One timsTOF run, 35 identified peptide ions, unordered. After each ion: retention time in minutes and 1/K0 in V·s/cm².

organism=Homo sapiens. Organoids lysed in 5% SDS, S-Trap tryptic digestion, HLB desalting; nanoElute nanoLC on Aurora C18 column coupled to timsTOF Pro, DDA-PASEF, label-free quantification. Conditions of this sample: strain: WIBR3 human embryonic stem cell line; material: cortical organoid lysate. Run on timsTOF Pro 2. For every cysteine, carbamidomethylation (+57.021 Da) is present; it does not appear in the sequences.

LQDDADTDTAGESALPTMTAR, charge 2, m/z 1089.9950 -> 1/K0 1.178, RT 45.3 min
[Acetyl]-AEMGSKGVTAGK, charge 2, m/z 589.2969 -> 1/K0 0.906, RT 15.5 min
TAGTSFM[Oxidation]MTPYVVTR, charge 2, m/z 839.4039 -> 1/K0 1.038, RT 52.1 min
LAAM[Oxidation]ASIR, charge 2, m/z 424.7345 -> 1/K0 0.747, RT 39.7 min
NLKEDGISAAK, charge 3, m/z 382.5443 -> 1/K0 0.708, RT 10.6 min
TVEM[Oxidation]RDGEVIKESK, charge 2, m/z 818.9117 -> 1/K0 0.993, RT 8.8 min
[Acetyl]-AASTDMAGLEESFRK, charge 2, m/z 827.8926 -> 1/K0 1.078, RT 54.4 min
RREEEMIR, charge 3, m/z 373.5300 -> 1/K0 0.694, RT 6.8 min
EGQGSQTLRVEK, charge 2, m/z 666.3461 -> 1/K0 0.945, RT 8.7 min
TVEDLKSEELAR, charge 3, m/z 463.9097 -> 1/K0 0.701, RT 24.3 min
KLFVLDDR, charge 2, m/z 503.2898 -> 1/K0 0.833, RT 35.7 min
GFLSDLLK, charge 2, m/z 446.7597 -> 1/K0 0.773, RT 65.8 min
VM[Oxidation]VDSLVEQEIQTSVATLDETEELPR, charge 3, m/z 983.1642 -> 1/K0 0.989, RT 101.7 min
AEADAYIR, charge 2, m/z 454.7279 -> 1/K0 0.789, RT 17.0 min
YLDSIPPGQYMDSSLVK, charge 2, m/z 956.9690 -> 1/K0 1.150, RT 60.9 min
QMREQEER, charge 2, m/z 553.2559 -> 1/K0 0.833, RT 2.8 min
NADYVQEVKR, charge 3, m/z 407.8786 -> 1/K0 0.707, RT 13.4 min
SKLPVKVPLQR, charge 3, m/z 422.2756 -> 1/K0 0.754, RT 28.9 min
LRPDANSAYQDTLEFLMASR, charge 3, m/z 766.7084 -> 1/K0 0.871, RT 74.6 min
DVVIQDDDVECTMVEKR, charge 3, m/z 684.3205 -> 1/K0 0.906, RT 45.2 min
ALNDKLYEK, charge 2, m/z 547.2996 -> 1/K0 0.865, RT 14.6 min
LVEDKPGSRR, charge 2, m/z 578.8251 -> 1/K0 0.884, RT 3.5 min
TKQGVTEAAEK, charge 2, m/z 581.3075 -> 1/K0 0.858, RT 3.5 min
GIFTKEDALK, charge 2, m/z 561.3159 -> 1/K0 0.866, RT 26.9 min
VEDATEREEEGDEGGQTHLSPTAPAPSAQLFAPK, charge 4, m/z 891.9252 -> 1/K0 1.090, RT 48.0 min
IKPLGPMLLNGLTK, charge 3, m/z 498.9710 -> 1/K0 0.728, RT 59.3 min
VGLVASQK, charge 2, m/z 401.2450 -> 1/K0 0.720, RT 11.2 min
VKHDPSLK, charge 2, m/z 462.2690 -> 1/K0 0.770, RT 1.3 min
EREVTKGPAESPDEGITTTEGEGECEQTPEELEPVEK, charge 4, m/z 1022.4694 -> 1/K0 0.984, RT 44.0 min
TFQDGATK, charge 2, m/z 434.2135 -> 1/K0 0.733, RT 4.6 min
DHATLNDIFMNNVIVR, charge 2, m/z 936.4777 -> 1/K0 1.097, RT 67.5 min
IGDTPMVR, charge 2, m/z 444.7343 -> 1/K0 0.755, RT 19.9 min
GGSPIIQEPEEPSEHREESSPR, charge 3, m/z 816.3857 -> 1/K0 0.942, RT 24.2 min
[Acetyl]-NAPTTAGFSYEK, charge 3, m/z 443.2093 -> 1/K0 0.719, RT 17.4 min
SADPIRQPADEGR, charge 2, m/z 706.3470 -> 1/K0 0.930, RT 12.3 min